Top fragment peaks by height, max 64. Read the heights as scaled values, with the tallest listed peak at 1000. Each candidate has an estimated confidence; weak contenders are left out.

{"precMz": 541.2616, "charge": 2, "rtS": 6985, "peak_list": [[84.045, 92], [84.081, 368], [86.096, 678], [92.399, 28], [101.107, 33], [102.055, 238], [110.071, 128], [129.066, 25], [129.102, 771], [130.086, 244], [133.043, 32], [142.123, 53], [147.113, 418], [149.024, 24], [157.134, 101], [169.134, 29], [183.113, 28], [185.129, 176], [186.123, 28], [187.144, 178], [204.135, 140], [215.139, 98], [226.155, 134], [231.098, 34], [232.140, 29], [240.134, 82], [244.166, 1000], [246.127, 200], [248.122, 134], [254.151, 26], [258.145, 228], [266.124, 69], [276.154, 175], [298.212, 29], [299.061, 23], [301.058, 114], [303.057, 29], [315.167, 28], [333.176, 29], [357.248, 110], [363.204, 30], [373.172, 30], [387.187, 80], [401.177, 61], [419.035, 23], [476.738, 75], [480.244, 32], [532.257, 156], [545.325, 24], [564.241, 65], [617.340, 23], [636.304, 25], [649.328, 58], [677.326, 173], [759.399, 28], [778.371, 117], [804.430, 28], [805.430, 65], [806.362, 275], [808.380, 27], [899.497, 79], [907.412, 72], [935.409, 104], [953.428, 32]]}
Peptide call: ERDYLEEK (prob. 98%)
PTMs: none
Molecular formula: C46H72N12O18
Calculated mass: 1080.5088 Da
Intensity explained: 56%
Backbone bonds with an ion: 6 of 7
Observed mass: 1080.509 Da
Residues the ladder does not order: R2-D3
Identified fragments:
- y1, 147.113
- y2, 276.154
- y7(2+), 476.738
- b3, 401.177
- b4, 564.241
- b5, 677.326
- b6, 806.362
- b7, 935.409
- y1-18, 129.102
- y1-17, 130.086
- y2-18, 258.145
- y3-18, 387.187
- a1, 102.055
- a5, 649.328
- a6, 778.371
- a7, 907.412
- precursor-18(2+), 532.257
- E-18 immonium, 84.045
- K-17 immonium, 84.081
- L/I immonium, 86.096
- K immonium, 101.107

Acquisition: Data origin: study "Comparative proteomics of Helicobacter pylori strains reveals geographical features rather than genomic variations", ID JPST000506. Recorded for this sample: organism: Helicobacter pylori. Proteolysis: trypsin.